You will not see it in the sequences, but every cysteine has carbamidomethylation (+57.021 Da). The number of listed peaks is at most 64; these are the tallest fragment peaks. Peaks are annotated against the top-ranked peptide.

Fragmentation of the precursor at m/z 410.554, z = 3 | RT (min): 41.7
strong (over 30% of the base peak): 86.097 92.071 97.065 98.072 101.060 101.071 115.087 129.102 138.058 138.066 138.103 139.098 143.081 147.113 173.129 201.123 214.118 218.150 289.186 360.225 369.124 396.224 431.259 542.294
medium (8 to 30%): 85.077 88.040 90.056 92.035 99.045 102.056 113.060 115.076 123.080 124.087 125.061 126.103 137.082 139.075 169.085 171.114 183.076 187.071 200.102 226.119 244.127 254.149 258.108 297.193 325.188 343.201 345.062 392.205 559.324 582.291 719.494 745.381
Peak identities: 115.087 a2 | 431.259 y5 | 143.081 b2 | 360.225 y4 | 218.150 y2 | 101.071 immonium Q | 147.113 y1 | 129.102 y1-H2O | 201.123 y2-NH3 | 542.294 y6-NH3 | 289.186 y3 | 214.118 AAA internal | 396.224 b5-H2O | 226.119 b3-H2O | 325.188 b4-H2O | 582.291 b7-H2O | 559.324 y6 | 244.127 b3 | 745.381 y8 | 88.040 immonium D | 343.201 b4 | 258.108 AAD internal
Peptide: AATVAADAQAAAAK
Confidence: secure, 99%
Mods: none | Bonds covered: 10 of 13

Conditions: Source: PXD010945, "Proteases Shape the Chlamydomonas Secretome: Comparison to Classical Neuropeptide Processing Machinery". Sample species: Chlamydomonas reinhardtii. Soluble secretome of mating Chlamydomonas reinhardtii gametes (plus and minus mixed) was analysed to find proteases and cleaved extracellular matrix proteins such as pherophorins. Proteins were fractionated by SDS-PAGE gel slices and identified by LC-MS/MS. Runs are replicate secretome preparations without a comparison between conditions. Conditions of this sample: material: soluble secretome of mating gametes; extract: SDS-PAGE gel slice, tryptic digest. The protease here was trypsin. For these measurements the instrument was Orbitrap Fusion.